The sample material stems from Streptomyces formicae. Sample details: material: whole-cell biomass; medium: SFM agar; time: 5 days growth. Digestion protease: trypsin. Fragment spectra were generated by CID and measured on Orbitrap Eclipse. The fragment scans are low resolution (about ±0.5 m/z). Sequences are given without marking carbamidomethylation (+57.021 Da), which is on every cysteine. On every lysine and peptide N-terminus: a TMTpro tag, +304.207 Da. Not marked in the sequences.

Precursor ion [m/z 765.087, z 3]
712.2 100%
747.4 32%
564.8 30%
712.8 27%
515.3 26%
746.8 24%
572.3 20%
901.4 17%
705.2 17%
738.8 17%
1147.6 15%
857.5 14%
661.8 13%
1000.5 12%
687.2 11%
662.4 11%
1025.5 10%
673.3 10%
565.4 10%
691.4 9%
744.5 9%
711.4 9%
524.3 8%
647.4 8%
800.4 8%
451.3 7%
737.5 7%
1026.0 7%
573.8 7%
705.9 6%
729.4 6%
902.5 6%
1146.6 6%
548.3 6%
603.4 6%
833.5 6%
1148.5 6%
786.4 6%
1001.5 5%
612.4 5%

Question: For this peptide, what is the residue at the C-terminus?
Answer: Arginine, R.

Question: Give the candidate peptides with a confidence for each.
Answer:
1) ALTDQLTVFVTIDPYHR, 99%

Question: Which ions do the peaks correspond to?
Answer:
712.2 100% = unknown
747.4 32% = b11++
564.8 30% = b8-H2O++
712.8 27% = unknown
515.3 26% = unknown
746.8 24% = unknown
572.3 20% = y4 or b3-H2O
901.4 17% = y7
705.2 17% = unknown
738.8 17% = unknown
1147.6 15% = y9
857.5 14% = unknown
661.8 13% = unknown
1000.5 12% = y8
687.2 11% = y5
662.4 11% = unknown
1025.5 10% = unknown
673.3 10% = unknown
565.4 10% = unknown
691.4 9% = unknown
744.5 9% = unknown
711.4 9% = unknown
524.3 8% = b7++ or y13-H2O+++
647.4 8% = b9++
800.4 8% = y6
451.3 7% = y7++
737.5 7% = unknown
1026.0 7% = unknown
573.8 7% = unknown
705.9 6% = unknown
729.4 6% = unknown
902.5 6% = y7 isotope
1146.6 6% = b8
548.3 6% = unknown
603.4 6% = unknown
833.5 6% = b5
1148.5 6% = y9 isotope
786.4 6% = unknown
1001.5 5% = y8 isotope
612.4 5% = unknown

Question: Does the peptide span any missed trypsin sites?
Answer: Missed cleavages: none.